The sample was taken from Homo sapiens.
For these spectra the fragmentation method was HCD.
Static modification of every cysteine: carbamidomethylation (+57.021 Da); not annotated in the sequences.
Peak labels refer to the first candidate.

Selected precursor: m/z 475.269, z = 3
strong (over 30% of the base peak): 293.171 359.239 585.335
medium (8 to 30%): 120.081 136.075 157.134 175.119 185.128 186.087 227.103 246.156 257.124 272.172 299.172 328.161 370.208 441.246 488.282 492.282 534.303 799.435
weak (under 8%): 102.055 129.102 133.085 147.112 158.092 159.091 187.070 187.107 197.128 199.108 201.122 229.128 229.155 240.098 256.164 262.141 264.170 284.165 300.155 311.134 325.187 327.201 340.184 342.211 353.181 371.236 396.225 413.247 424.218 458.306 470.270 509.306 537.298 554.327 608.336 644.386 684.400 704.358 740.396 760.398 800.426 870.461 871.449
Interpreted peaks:
175.119: y1
246.156: y2
359.239: y3
488.282: y4
585.335: y5
293.171: y5++
684.400: y6
799.435: y7
870.461: y8
492.282: y9++
185.128: b2
299.172: b3
370.208: b4
441.246: b5
554.327: b6
740.396: b8
158.092: y1-NH3
229.128: y2-NH3
342.211: y3-NH3
470.270: y4-H2O
284.165: y5-H2O++
353.181: b4-NH3
424.218: b5-NH3
537.298: b6-NH3
608.336: b7-NH3
157.134: a2
413.247: a5
186.087: internal-NA
187.070: internal-AD
197.128: internal-VP
199.108: internal-PE-CO
227.103: internal-PE
256.164: internal-AAL
257.124: internal-NAA
300.155: internal-LAD
327.201: internal-AALA
340.184: internal-PEL
102.055: imm(E)
Candidate: ALNAALADVPELAR, very high, 99%
Bond coverage: 12 of 13
Protein match: 1,4-alpha-glucan-branching enzyme (GBE1, Q04446)
Protein positions: 17-30
Species: Homo sapiens
Neutral mass: 1422.785 Da
Residues the ladder does not order: A1-L2